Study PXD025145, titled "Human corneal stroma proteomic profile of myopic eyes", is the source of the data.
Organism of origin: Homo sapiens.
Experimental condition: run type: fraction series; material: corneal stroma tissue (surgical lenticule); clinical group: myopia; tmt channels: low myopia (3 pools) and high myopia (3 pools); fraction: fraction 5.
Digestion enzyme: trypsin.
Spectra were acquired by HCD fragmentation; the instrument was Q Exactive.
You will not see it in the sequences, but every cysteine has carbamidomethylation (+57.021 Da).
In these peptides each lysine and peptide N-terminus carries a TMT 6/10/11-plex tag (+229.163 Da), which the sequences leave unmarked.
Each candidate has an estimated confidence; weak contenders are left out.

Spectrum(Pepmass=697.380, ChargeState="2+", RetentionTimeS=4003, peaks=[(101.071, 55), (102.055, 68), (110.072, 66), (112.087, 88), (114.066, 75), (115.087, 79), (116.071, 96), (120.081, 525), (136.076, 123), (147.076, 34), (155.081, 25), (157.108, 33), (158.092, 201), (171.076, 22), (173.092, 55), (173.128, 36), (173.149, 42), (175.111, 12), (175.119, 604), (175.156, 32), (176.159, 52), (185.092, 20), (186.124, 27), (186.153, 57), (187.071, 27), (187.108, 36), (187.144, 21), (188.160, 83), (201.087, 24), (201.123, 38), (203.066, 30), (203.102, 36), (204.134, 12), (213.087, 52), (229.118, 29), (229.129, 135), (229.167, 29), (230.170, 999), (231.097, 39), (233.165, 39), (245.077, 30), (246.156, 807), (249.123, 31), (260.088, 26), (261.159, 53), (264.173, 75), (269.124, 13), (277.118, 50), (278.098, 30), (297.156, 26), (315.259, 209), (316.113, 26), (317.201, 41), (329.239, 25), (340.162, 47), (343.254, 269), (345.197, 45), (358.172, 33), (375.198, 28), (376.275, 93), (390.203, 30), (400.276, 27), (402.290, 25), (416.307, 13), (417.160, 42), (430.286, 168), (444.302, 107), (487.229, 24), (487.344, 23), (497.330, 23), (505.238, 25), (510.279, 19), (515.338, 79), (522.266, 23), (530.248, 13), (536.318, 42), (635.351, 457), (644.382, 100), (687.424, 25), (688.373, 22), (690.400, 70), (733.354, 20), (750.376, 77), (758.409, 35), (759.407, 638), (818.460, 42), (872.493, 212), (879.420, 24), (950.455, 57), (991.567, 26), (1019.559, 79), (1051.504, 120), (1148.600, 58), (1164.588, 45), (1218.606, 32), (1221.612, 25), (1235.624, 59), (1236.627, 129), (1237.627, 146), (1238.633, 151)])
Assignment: LTAEDLFEAR (0.99)
Mods: only the fixed ones
Backbone bonds with an ion: 9 of 9
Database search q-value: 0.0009
From protein: Plectin (PLEC, Q15149)
Measured neutral mass: 1392.745 Da
Order not fixed by the main ion series: none
What each peak is:
230.170  intact tag
246.156  y2
759.407  b5
175.119  y1
120.081  immonium F
635.351  y5
343.254  b1
872.493  b6
315.259  a1
158.092  y1-NH3
229.129  y2-NH3
1051.504  y9
444.302  b2
644.382  b4
112.087  immonium R-NH3
1019.559  b7
515.338  b3
750.376  y6
102.055  immonium E
1148.600  b8
950.455  y8
173.092  internal TA
261.159  internal LF
277.118  internal FE
417.160  internal TAED
233.165  internal LF-CO
201.123  internal DL-CO
358.172  y3-NH3
157.108  y1-H2O
249.123  internal FE-CO
245.077  internal ED
390.203  internal LFE
229.118  internal DL
375.198  y3
991.567  a7
316.113  internal AED
505.238  y4-NH3
155.081  internal TA-H2O
879.420  y7
201.087  internal AE
522.266  y4
497.330  b3-H2O
487.344  a3
688.373  parent-H2O^2
733.354  y6-NH3
416.307  a2